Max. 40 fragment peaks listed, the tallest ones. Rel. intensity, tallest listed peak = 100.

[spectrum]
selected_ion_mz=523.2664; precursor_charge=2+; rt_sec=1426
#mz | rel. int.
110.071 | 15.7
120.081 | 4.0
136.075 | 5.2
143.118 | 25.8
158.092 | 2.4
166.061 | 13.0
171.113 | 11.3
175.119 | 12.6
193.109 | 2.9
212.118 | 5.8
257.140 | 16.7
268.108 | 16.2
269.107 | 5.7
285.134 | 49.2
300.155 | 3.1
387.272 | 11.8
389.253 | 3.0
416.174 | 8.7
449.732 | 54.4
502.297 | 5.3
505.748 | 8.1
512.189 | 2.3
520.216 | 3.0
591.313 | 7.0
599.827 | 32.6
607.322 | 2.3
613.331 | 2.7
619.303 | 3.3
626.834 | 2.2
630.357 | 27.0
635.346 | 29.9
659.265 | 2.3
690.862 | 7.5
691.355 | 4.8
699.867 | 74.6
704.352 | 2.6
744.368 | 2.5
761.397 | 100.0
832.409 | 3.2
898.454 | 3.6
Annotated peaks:
y1: 175.119
y3: 387.272
y4: 502.297
y5: 630.357
y6: 761.397
y7: 898.454
y7(2+): 449.732
b2: 285.134
b3: 416.174
b5: 659.265
y1-NH3: 158.092
y5-NH3: 613.331
y6-NH3: 744.368
a2: 257.140
int HM: 269.107
int HMQD: 512.189
H immonium: 110.071
F immonium: 120.081
Top candidate: FHMQDVLR (confidence 99%)
PTMs: none
Monoisotopic mass: 1044.5175 Da
Error: +0.7 ppm
Share of listed intensity explained: 55%
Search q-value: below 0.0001
Protein: Dihydroxy-acid dehydratase (ilvD, B2UR52)
Residues: 311-318
Species: Akkermansia muciniphila
Neutral mass: 1044.518 Da

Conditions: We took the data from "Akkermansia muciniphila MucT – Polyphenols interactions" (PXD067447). Species sampled: Akkermansia muciniphila ATCC BAA-835. Sample conditions: strain: MucT (ATCC BAA-835); material: cells; medium: basal medium; treatment: vehicle control; time: 21 h. The proteins were cleaved with trypsin. Instrument: Orbitrap Exploris 480, HCD.